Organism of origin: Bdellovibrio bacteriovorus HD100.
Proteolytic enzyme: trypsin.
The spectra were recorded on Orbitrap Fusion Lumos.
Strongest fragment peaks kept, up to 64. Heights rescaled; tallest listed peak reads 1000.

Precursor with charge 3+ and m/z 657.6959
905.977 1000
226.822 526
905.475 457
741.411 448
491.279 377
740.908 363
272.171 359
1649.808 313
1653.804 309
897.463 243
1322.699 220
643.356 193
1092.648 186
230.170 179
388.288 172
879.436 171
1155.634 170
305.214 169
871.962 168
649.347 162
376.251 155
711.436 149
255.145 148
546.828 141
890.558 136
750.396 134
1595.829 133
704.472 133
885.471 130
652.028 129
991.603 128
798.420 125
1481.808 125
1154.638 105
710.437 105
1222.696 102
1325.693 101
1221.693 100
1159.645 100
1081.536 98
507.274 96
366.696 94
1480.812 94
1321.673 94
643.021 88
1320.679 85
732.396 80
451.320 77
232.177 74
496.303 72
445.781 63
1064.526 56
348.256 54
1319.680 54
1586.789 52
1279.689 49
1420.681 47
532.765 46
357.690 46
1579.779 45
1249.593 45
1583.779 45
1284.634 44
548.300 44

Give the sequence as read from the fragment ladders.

For precursor m/z 657.6959 and charge 3+: neutral mass 1970.066 Da.

From the C-terminus, the y series, with water plus one proton (19.018) as its origin:
y2 272.171: +253.153 = possibly P + R
y3 704.472: +432.301 = K(+304.21)
y4 890.558: +186.086 = W
y5 991.603: +101.045 = T
y6 1092.648: +101.045 = T
y7 1221.693: +129.045 = E
y? 1480.812: +259.119 = possibly C + R, or M + Q
y? 1595.829: +115.017 = D
Step from the last y ion to MH+: 375.24 = A with the terminal +304.21

For the b series, read from the N-terminus and start from a proton (1.007):
b1 376.251: +375.244 = A with the terminal +304.21
b2 491.279: +115.028 = D
b3 548.300: +57.021 = G
b4 649.347: +101.047 = T
b5 750.396: +101.049 = T
b6 879.436: +129.040 = E
b8 1081.536: +202.100 = perhaps T + T

These steps get as far as [TMTpro]-ADGTTETTWK[TMTpro](253.153 Da), leaving the gaps open.

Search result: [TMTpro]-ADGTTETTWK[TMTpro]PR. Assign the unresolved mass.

PR accounts for the 253.153 gap (calc. 253.154).
The peptide's calculated mass is 1970.072 Da.

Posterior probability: 99%
Ions assigned:
255.15: y2-NH3
272.17: y2
305.21: intact tag
348.26: a1
376.25: b1
445.78: y4++
491.28: b2
496.30: y5++
546.83: y6++
548.30: b3
649.35: b4
652.03: prec-NH3+++
704.47: y3
740.91: y10++
741.41: y10++ iso1
750.40: b5
798.42: y11++
879.44: b6
890.56: y4
991.60: y5
1081.54: b8
1092.65: y6
1221.69: y7
1222.70: y7 iso1
1249.59: b9-H2O
1480.81: y10
1481.81: y10 iso1
1595.83: y11